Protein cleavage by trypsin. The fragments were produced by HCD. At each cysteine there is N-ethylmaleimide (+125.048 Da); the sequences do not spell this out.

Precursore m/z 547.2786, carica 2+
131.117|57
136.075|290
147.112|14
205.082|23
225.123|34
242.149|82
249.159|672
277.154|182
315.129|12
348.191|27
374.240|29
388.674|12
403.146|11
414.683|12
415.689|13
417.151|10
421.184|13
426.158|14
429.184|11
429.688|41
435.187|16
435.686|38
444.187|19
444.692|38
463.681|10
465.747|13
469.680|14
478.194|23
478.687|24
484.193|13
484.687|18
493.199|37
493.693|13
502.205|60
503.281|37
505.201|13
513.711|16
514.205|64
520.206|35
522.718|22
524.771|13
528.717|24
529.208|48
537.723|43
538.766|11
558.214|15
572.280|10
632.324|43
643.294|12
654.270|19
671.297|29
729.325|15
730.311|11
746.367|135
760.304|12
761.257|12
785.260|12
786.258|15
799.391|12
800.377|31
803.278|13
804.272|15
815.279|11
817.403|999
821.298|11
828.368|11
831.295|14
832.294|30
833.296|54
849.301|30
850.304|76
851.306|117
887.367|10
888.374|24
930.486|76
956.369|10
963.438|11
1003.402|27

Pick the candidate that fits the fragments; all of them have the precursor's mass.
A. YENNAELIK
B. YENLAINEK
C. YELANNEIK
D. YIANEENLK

D, peptide YIANEENLK.

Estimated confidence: 99%
Marked peaks: imm. Y = 136.075 | y1 = 147.112 | a2 = 249.159 | b2 = 277.154 | internal ANE = 315.129 | b3 = 348.191 | y3 = 374.240 | y8^2 = 465.747 | y4 = 503.281 | precursor-17^2 = 538.766 | y5 = 632.324 | y6 = 746.367 | y7-18 = 799.391 | y7-17 = 800.377 | y7 = 817.403 | y8 = 930.486